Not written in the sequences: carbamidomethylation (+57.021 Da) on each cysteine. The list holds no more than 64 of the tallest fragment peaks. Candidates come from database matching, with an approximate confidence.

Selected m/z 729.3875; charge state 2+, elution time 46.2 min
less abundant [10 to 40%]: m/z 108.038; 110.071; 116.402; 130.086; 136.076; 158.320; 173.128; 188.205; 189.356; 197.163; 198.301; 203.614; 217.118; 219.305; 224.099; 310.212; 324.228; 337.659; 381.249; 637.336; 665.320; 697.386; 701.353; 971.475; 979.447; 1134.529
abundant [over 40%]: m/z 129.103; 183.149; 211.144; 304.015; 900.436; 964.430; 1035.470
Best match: LPLVAPSKENM[+15.9949]DK
Confidence: very likely
Also possible: -
Mods: oxidation on M11; Error: +0.6 ppm; Bond coverage: 4 of 12; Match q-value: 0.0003; Protein match: 4-hydroxy-tetrahydrodipicolinate synthase (dapA, A0AAI8MMT4); Position in protein: 269-281; Protein's organism: Helicobacter cinaedi; Neutral mass: 1456.760 Da
Identified fragments: 964.430 = y8+ | 1035.470 = y9+ | 1134.529 = y10+ | 211.144 = b2+ | 324.228 = b3+ | 129.103 = y1-H2O+ | 130.086 = y1-NH3+ | 900.436 = y8-CH4SO+ | 971.475 = y9-CH4SO+ | 183.149 = a2+ | 697.386 = prec-CH4SO++ | 310.212 = internal PLV | 381.249 = internal PLVA

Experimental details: The sample was taken from Helicobacter cinaedi CCUG 18818 = ATCC BAA-847. Bacterial cells lysed in SDS/urea, reduced with DTT, alkylated with iodoacetamide, trypsin digested, StageTip desalted; nanoLC on 50 cm C18 column, Q Exactive HF-X DDA top-15 HCD; Mascot and X! Tandem search. The sample: strain: ATCC BAA-847. Digestion of the proteins employed trypsin.